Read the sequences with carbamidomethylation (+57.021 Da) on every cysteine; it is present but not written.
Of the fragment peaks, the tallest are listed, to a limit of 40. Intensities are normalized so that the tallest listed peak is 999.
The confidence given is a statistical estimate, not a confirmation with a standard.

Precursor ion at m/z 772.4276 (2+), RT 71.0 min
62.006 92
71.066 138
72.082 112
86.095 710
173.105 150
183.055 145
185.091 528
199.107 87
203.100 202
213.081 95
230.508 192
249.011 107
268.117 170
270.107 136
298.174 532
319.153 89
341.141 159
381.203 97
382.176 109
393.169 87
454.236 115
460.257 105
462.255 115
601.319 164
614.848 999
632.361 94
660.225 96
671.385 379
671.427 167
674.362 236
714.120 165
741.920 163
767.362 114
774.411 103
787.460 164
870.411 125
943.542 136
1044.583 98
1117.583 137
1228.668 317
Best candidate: TTLPSTGVLITEGVR (weak)
Precursor neutral mass: 1542.841 Da
Ions assigned:
62.006 92 ?
71.066 138 ?
72.082 112 Imm-V
86.095 710 Imm-L/I
173.105 150 ?
183.055 145 ?
185.091 528 b2-H2O
199.107 87 ?
203.100 202 b2
213.081 95 ?
230.508 192 ?
249.011 107 ?
268.117 170 ?
270.107 136 ?
298.174 532 b3-H2O
319.153 89 ?
341.141 159 ?
381.203 97 ?
382.176 109 ?
393.169 87 ?
454.236 115 ?
460.257 105 y4
462.255 115 ?
601.319 164 b6
614.848 999 y12^2+
632.361 94 ?
660.225 96 ?
671.385 379 y13^2+
671.427 167 ?
674.362 236 ?
714.120 165 ?
741.920 163 ?
767.362 114 ?
774.411 103 ?
787.460 164 y7
870.411 125 ?
943.542 136 y9
1044.583 98 y10
1117.583 137 ?
1228.668 317 y12

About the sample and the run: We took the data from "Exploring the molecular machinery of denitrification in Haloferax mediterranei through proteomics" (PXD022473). The sample originates from Haloferax mediterranei ATCC 33500. Conditions of this sample: strain: R-4 (ATCC 33500); material: membrane fraction (detergent micelles); genotype: wild type; treatment: anaerobic with 50 mM nitrate (denitrifying); time: 6 days anaerobic incubation; medium: 20% salt water with 0.5% yeast extract; extract: Triton X-100 solubilised membrane proteins; method: reversed-phase peptide LC, positive ESI QTOF, Auto MS/MS. Protease used: trypsin. Acquired with CID fragmentation.